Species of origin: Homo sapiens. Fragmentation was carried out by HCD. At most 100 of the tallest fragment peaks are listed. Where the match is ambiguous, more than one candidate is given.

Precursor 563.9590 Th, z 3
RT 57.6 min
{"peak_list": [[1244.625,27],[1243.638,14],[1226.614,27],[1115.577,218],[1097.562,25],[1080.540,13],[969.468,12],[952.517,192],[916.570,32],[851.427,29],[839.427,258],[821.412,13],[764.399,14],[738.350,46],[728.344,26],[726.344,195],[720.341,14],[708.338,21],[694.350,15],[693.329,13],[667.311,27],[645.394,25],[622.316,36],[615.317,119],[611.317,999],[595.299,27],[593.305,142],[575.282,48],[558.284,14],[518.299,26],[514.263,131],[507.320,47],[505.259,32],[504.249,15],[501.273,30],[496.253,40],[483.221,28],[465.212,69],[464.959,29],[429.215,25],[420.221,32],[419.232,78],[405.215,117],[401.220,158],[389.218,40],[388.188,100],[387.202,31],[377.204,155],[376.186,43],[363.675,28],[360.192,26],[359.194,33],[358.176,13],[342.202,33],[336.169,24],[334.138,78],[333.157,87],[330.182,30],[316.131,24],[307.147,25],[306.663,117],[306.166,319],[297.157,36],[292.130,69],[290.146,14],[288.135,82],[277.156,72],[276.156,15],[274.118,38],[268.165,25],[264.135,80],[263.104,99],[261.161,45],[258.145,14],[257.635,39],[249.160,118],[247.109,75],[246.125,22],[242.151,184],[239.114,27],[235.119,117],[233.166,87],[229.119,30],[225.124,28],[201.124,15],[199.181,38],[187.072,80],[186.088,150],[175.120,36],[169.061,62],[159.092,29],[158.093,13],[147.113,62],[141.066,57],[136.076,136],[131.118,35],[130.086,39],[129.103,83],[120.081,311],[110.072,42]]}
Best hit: AN(deam)FIQYLLDPHTEK
Assignment confidence: moderate
Could also be: ANFIQ(deam)YLLDPHTEK, very weak
From protein: Carbohydrate sulfotransferase 12 (CHST12, Q9NRB3)
Measured neutral mass: 1688.855 Da
Fragment ions, assuming the first: 147.113 y1; 276.156 y2; 377.204 y3; 514.263 y4; 257.635 y4^2+; 611.317 y5; 306.166 y5^2+; 726.344 y6; 363.675 y6^2+; 839.427 y7; 420.221 y7^2+; 952.517 y8; 1115.577 y9; 1243.638 y10; 622.316 y10^2+; 187.072 b2; 334.138 b3; 575.282 b5; 738.350 b6; 851.427 b7; 129.103 y1-H2O; 130.086 y1-NH3; 258.145 y2-H2O; 359.194 y3-H2O; 496.253 y4-H2O; 593.305 y5-H2O; 297.157 y5-H2O^2+; 708.338 y6-H2O; 821.412 y7-H2O; 1097.562 y9-H2O; 1226.614 y10-NH3; 169.061 b2-H2O; 316.131 b3-H2O; 429.215 b4-H2O; 720.341 b6-H2O; 201.124 int LD-CO; 229.119 int LD; 233.166 int FI-CO; 235.119 int PH; 239.114 int HT; 242.151 int IQ; 249.160 int YL-CO; 261.161 int FI; 263.104 int N(deam)F; 264.135 int QY-CO; 277.156 int YL; 292.130 int QY; 336.169 int PHT; 342.202 int LLD; 376.186 int N(deam)FI; 389.218 int FIQ; 405.215 int IQY; 465.212 int PHTE; 504.249 int N(deam)FIQ; 518.299 int IQYL; 110.072 immonium H; 120.081 immonium F; 136.076 immonium Y